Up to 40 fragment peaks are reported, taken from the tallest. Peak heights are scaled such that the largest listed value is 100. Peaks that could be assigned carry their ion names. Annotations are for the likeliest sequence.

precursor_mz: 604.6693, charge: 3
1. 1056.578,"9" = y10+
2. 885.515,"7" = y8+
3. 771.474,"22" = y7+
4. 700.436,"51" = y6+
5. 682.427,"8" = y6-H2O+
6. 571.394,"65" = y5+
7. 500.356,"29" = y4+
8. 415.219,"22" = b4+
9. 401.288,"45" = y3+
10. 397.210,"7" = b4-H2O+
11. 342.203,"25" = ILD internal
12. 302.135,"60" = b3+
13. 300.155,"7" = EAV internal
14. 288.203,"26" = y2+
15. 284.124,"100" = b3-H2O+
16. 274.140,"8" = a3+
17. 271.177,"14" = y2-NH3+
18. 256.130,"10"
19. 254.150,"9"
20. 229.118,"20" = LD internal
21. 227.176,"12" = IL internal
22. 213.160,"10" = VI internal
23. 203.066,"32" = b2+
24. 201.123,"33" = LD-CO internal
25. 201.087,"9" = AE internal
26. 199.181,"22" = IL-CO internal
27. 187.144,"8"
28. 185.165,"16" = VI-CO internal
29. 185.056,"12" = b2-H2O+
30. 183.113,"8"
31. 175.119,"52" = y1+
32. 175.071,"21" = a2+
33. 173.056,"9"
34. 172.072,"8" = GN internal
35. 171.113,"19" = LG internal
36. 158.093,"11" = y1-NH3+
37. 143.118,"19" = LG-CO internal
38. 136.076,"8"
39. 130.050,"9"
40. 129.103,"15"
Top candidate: DSVILDLGNNAEAVILR 99%
Modified residues: none
Calculated monoisotopic mass: 1810.9789 Da
Mass error: +4.0 ppm
Share of listed intensity explained: 91%
Bonds covered: 12 of 16
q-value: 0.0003
Source protein: Transcription termination/antitermination protein NusA (nusA, A0A191W1R1)
Position in protein: 148-164
Taxon: Vibrio anguillarum

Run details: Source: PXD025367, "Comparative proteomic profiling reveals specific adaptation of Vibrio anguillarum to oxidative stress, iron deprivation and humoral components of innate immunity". Species: Vibrio anguillarum. Protease: trypsin. MS/MS on Q Exactive, fragmentation by HCD.